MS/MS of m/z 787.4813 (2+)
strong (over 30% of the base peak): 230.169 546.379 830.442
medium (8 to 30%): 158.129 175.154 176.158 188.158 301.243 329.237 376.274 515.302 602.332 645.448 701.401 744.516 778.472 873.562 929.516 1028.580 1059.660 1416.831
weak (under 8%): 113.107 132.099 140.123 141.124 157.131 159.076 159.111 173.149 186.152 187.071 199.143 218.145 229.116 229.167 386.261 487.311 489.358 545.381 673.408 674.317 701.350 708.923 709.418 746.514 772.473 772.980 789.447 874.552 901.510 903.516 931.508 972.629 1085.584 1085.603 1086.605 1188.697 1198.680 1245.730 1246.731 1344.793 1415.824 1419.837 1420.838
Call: [+229.1629]-VGESVEVVGLK[+229.1629] (firm, 99%)
PTMs: a TMT 6/10/11-plex tag on the N-terminus and a TMT 6/10/11-plex tag on K11
Molecular formula: C65[13C]8H126N14[15N]2O21
Calculated monoisotopic mass: 1572.9493 Da
Precursor mass error: -0.8 ppm
Explained intensity: 72%
Bond coverage: 10 of 10
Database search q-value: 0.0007
Protein match: Elongation factor Tu, chloroplastic (tufA, A0A2K9YRK3)
Protein positions: 258-268
Neutral mass: 1572.948 Da
Order taken from the database: none
Fragment matches: int(GE-CO) at 159.076 | int(GE) at 187.071 | int(VV) at 199.143 | int(VE) at 229.116 | intact tag at 230.169 | a1 at 301.243 | b1 at 329.237 | y1 at 376.274 | b2 at 386.261 | a3 at 487.311 | y2 at 489.358 | b3 at 515.302 | y3 at 546.379 | b4 at 602.332 | y4 at 645.448 | a5 at 673.408 | b5 at 701.401 | y5 at 744.516 | precursor-H2O^2 at 778.472 | b6 at 830.442 | y6 at 873.562 | b7 at 929.516 | y7 at 972.629 | b8 at 1028.580 | y8 at 1059.660 | b9 at 1085.603 | y9 at 1188.697 | b10 at 1198.680 | y10 at 1245.730 | y10+i at 1246.731

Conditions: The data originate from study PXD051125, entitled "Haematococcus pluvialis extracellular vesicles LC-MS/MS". Conditions of this sample: organism: Haematococcus pluvialis; material: extracellular vesicles from culture medium; treatment: high light (350 µmol/m2/s) and sodium acetate (45 mM) stress; extract: exosome protein extraction kit, tryptic peptides; method: TMT labelling, HPLC fractionation, LC-MS/MS. Proteolysis: trypsin.